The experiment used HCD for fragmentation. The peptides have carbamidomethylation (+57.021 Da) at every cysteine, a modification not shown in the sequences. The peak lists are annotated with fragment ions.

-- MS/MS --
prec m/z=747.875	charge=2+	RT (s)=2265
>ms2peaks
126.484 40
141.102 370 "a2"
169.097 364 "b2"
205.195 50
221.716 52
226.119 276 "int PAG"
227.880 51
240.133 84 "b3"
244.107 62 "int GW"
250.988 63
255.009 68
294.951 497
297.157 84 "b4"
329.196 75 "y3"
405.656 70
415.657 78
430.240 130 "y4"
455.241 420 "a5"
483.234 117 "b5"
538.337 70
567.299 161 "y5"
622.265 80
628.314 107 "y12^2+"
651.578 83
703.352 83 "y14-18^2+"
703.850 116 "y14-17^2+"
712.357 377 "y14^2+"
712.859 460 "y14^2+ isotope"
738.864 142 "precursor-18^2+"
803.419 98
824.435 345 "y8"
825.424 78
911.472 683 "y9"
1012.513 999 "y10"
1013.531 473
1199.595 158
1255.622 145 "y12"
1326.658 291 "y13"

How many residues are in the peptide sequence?
Its length is 15 residues.

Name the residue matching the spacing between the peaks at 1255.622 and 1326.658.
The gap comes to 71.036. The residue that fits is alanine (A), residue mass 71.037.

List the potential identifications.
APAGWTSGSLHTGPR, very strong

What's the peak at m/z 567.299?
The signal at m/z 567.299 corresponds to y5, namely the last 5 residues (HTGPR), charge 1+.

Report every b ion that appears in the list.
b2, b3, b4 and b5.

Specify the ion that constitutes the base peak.
The peak at m/z 1012.513 is assigned to y10, which represents the last 10 residues (TSGSLHTGPR), charge 1+.

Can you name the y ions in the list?
y3, y4, y5, y8, y9, y10, y12, y13 and y14.